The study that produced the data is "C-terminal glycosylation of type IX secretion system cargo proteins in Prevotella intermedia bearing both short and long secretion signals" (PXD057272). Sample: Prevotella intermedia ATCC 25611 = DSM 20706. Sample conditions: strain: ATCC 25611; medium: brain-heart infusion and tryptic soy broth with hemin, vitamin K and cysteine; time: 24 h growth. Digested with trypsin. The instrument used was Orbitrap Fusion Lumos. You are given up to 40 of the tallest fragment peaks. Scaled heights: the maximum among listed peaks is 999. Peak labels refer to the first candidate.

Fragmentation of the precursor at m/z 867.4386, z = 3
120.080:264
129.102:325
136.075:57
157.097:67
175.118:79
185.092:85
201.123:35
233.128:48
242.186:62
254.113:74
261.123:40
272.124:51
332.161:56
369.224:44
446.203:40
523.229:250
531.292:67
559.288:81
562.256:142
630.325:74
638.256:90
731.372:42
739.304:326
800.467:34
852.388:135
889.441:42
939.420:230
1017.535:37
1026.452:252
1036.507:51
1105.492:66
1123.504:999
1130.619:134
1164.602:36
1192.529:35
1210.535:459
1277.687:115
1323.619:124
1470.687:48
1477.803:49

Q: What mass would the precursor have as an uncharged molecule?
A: 2599.294 Da, i.e. (m/z − 1.00728) × 3.

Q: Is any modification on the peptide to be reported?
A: Yes. On the peptide: carbamidomethylation on C22.

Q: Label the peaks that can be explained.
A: 175.118 -> y1, 523.229 -> y4, 638.256 -> y5, 739.304 -> y6, 852.388 -> y7, 939.420 -> y8, 1026.452 -> y9, 1123.504 -> y10, 562.256 -> y10^2, 1210.535 -> y11, 1323.619 -> y12, 1470.687 -> y13, 242.186 -> b2, 800.467 -> b8, 1130.619 -> b12, 1277.687 -> b13, 1477.803 -> b15, 1105.492 -> y10-H2O, 1192.529 -> y11-H2O, 157.097 -> internal SP-CO, 185.092 -> internal SP, 201.123 -> internal LS, 233.128 -> internal PY-CO, 254.113 -> internal SPS-H2O, 261.123 -> internal PY, 272.124 -> internal SPS, 332.161 -> internal PYA, 446.203 -> internal PYAGG, 559.288 -> internal PYAGGI, 120.080 -> immonium F, 136.075 -> immonium Y

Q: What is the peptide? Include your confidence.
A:
1. LKPYAGGIATSAFLSPSSITDC[+57.0215]TSR - near certain, 99%